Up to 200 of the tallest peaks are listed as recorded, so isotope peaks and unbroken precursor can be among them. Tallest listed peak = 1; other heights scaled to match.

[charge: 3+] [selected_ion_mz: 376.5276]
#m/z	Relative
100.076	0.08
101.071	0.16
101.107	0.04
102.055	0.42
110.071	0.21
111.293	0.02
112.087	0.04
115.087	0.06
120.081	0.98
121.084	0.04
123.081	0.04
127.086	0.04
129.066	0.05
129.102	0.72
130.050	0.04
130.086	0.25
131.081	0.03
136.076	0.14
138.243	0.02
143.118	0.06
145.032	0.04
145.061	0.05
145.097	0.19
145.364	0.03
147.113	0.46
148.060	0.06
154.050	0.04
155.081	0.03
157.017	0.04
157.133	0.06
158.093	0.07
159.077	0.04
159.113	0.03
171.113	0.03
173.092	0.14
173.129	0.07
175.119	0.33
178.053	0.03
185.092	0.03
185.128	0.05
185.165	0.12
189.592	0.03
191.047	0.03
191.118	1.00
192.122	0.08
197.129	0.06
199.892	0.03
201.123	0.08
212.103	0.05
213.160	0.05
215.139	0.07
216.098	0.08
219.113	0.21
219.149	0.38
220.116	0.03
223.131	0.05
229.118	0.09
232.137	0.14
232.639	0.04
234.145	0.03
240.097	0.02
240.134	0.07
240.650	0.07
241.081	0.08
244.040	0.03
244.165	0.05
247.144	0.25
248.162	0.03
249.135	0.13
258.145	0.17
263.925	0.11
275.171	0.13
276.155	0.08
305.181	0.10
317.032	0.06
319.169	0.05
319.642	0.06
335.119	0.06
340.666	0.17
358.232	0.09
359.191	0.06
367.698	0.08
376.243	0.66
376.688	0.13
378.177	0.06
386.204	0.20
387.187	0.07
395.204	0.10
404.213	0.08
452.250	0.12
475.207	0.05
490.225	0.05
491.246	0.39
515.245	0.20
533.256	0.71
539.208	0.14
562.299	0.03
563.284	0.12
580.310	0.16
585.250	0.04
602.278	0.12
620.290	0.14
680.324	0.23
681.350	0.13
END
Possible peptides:
* KHELESQEK (prob. 99%)
PTMs: none
Molecular formula: C47H78N14O18
Precursor mass error: -0.8 ppm
Share of listed intensity explained: 28%
Neutral mass: 1126.561 Da
Fragment ions: immonium Q (101.071), a1 (101.107), immonium E (102.055), immonium H (110.071), y1-18 (129.102), y1-17 (130.086), y1 (147.113), b3-17(2+) (189.592), b2-17 (249.135), y2-18 (258.145), y2 (276.155), b5(2+) (319.169), b3-17 (378.177), y3-18 (386.204), y3-17 (387.187), b3 (395.204), y3 (404.213), y4 (491.246), y5-18 (602.278), y5 (620.290)

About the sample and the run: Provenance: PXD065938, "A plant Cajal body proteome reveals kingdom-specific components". Sample source (organism): Nicotiana benthamiana. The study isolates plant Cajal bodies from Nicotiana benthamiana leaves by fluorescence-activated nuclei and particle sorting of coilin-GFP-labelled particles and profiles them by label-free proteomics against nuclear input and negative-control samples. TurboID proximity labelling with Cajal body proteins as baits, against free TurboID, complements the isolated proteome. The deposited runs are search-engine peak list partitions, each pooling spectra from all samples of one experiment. Sample details: material: leaf nuclear fractions and isolated Cajal bodies; extract: fluorescence-activated sorted nuclei and particles, crosslink reversed; method: label-free, Orbitrap Exploris 480, top20 HCD; pooled peak list. enzyme=trypsin. Charge deconvolution was applied to those fragments whose charge was readable.